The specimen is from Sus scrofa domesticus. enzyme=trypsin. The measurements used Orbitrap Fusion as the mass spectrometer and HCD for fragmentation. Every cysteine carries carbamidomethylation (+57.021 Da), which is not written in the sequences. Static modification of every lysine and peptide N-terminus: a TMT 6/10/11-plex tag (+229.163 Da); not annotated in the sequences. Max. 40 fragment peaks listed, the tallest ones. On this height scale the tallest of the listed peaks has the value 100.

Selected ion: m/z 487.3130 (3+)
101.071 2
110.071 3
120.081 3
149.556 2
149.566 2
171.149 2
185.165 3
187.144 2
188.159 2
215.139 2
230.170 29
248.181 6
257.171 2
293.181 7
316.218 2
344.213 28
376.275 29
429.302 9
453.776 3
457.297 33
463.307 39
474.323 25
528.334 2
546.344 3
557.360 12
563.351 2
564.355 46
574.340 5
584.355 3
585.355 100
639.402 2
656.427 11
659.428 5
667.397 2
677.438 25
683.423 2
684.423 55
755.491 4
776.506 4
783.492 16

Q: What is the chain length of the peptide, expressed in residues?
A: A total of 9 residues.

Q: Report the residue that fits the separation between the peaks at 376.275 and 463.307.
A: The observed gap, 87.032, agrees with the residue mass of serine (S), 87.032.

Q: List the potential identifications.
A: NLQVVLTSK, probability 0.99

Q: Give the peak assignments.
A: immonium Q 101.071, LT-CO internal 187.144, LT internal 215.139, cleaved tag 230.170, a1 316.218, b1 344.213, y1 376.275, a2 429.302, b2 457.297, y2 463.307, y3-H2O 546.344, a3 557.360, y3 564.355, b3 585.355, a4 656.427, y4-H2O 659.428, b4-NH3 667.397, y4 677.438, b4 684.423, y5 776.506, b5 783.492

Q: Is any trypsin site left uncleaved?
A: None present.

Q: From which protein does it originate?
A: Collagen alpha-3(VI) chain (COL6A3, A0A8D0XST9), residues 2474 to 2482; number of other genes with the same peptide: 50.

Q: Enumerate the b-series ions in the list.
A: b1, b2, b3, b4 and b5.

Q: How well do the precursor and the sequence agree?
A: Error in ppm: -0.3 (calculated m/z 487.3131).